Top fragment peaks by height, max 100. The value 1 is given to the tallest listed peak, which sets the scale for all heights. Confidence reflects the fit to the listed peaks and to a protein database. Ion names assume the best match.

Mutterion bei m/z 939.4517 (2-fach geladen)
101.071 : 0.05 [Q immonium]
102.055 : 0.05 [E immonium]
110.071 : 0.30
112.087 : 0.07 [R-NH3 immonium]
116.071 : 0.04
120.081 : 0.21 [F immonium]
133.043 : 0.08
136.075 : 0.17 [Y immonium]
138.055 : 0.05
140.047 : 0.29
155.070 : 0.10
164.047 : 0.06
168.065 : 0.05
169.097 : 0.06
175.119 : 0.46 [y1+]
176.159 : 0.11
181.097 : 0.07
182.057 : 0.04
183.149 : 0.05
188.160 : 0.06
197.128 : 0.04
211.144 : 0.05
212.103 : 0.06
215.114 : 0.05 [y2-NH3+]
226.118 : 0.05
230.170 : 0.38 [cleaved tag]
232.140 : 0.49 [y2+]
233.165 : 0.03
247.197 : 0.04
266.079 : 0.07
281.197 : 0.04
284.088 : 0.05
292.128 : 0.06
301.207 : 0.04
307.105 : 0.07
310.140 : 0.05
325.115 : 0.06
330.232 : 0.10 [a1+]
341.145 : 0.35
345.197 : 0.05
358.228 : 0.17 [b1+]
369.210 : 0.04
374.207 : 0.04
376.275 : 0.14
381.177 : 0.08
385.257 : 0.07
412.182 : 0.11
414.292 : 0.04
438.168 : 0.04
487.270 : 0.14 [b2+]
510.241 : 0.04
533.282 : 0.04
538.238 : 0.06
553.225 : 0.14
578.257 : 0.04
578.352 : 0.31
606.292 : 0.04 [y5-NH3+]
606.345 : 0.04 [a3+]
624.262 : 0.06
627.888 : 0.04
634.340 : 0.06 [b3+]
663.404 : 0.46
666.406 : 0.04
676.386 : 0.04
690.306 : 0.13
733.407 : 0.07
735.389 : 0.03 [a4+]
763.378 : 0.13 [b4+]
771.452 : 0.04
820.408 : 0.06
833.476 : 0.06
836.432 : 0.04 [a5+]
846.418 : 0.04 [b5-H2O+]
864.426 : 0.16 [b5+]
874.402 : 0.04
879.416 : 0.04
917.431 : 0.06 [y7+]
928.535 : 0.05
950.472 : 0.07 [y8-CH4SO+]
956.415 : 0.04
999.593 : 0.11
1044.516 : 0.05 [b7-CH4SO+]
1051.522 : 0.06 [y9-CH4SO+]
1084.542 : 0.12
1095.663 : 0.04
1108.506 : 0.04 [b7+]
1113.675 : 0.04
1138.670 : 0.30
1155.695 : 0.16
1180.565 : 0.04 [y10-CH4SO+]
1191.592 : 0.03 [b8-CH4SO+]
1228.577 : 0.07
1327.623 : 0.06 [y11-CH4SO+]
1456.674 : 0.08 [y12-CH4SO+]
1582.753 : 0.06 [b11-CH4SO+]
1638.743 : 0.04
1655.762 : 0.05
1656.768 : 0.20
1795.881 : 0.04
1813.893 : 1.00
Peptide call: (tmt)-QEFETPM(ox)FIYDGR
Chance of being right: 99%
Competing matches: none in contention
Elemental formula: C82[13C]4H125N18[15N]O26S
Precursor error: +1.1 ppm
Explained intensity: 33%
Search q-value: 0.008
Species: Nematostella vectensis

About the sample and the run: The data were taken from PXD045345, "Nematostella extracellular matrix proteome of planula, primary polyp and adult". Species sampled: Nematostella vectensis. Sample conditions: material: decellularized mesoglea (extracellular matrix). Proteins were subjected to digestion with trypsin. The mass spectrometer was Q Exactive.